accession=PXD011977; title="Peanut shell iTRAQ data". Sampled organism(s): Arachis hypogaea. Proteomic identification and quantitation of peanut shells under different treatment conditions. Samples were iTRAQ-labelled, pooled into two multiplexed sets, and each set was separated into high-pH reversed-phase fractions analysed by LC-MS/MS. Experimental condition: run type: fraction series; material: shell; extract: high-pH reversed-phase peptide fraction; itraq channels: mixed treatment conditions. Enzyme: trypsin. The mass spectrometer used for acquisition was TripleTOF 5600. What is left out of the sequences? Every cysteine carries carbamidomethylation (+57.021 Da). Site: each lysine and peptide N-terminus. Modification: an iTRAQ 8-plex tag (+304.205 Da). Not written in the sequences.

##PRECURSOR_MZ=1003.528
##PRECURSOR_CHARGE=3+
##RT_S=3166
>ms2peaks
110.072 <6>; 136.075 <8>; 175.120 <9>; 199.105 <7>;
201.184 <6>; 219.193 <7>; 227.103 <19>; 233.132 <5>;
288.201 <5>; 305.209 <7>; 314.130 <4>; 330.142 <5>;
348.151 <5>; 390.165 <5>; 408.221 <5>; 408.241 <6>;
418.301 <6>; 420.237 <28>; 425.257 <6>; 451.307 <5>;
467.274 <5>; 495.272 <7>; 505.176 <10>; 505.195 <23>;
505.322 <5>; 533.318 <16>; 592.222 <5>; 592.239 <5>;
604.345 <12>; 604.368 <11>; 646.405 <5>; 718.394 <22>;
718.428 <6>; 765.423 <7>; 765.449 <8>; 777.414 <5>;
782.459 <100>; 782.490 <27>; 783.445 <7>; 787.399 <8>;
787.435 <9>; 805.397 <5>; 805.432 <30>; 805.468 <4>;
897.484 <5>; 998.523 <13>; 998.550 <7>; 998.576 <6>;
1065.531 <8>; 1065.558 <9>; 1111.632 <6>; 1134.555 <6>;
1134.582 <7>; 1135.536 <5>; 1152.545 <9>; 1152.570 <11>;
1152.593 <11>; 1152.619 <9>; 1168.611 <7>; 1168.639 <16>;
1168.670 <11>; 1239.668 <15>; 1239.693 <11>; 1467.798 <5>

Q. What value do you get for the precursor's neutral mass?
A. Evaluating 3 × (m/z − 1.00728) gives 3007.562 Da.

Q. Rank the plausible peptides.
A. {"DLANSPYSPEYDIAGITDPFLHIR": 0.99}

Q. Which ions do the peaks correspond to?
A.
m/z 175.120: y1 +R
m/z 288.201: y2 +I
m/z 425.257: y3 +H
m/z 782.459: y6 +PFL
m/z 897.484: y7 +D
m/z 998.550: y8 +T
m/z 1111.632: y9 +I
m/z 1168.639: y10 +G
m/z 1239.693: y11 +A
m/z 1467.798: y13 +DI
m/z 420.237: b1 +D
m/z 533.318: b2 +L
m/z 604.368: b3 +A
m/z 718.394: b4 +N
m/z 805.432: b5 +S
m/z 1065.558: b7 +PY
m/z 1152.593: b8 +S
m/z 408.241: y3-NH3
m/z 765.449: y6-NH3
m/z 787.435: b5-H2O
m/z 1134.582: b8-H2O
m/z 1135.536: b8-NH3
m/z 505.322: a2
m/z 199.105: int. PE-CO
m/z 227.103: int. PE
m/z 314.130: int. SPE
m/z 390.165: int. PEY
m/z 495.272: int. PFLH
m/z 110.072: imm. H
m/z 136.075: imm. Y
m/z 305.209: intact tag

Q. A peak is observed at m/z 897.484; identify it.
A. m/z 897.484 is y7: the last 7 residues (DPFLHIR), charge 1+.